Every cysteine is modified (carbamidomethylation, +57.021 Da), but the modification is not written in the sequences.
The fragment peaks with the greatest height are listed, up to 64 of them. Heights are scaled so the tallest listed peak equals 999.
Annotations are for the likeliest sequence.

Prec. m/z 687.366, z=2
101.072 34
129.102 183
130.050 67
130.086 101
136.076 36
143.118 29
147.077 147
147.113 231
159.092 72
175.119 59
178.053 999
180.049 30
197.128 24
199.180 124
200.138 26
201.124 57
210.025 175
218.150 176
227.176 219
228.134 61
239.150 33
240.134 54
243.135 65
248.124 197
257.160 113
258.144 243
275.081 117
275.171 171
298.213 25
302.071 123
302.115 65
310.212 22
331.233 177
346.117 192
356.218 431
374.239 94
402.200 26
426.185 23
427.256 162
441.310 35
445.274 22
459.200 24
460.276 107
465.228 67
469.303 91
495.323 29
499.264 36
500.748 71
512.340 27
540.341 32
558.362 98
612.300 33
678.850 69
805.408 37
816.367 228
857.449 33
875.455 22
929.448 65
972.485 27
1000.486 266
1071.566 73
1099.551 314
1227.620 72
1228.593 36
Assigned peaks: {"y1+": 147.113, "y2+": 275.171, "y3+": 374.239, "y4+": 445.274, "y5+": 558.362, "y8+": 875.455, "b4+": 499.264, "b7+": 816.367, "b8+": 929.448, "b8++": 465.228, "b9+": 1000.486, "b9++": 500.748, "b10+": 1099.551, "b11+": 1227.620, "y1-H2O+": 129.102, "y1-NH3+": 130.086, "y2-H2O+": 257.160, "y2-NH3+": 258.144, "y8-H2O+": 857.449, "y9-H2O+": 972.485, "b5-H2O+": 612.300, "a10+": 1071.566, "p-NH3++": 678.850, "imm. Q": 101.072}
Candidate peptides:
- LRNDMADLAVQK (prob. 0.98)
Modified residues: none
Theoretical neutral mass: 1372.7133 Da
Bonds covered: 6 of 11
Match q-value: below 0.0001
Order not fixed by the main ion series: L1-D4, M5-D7

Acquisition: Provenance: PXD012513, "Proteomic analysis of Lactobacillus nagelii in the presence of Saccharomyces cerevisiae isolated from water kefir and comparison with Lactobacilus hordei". Recorded for this sample: organism: Liquorilactobacillus hordei; strain: TMW 1.1822; material: whole culture cells; treatment: none (single culture); time: 10 hour; medium: water kefir medium. The digestion used trypsin. The instrument was Q Exactive HF, and the fragmentation method was HCD.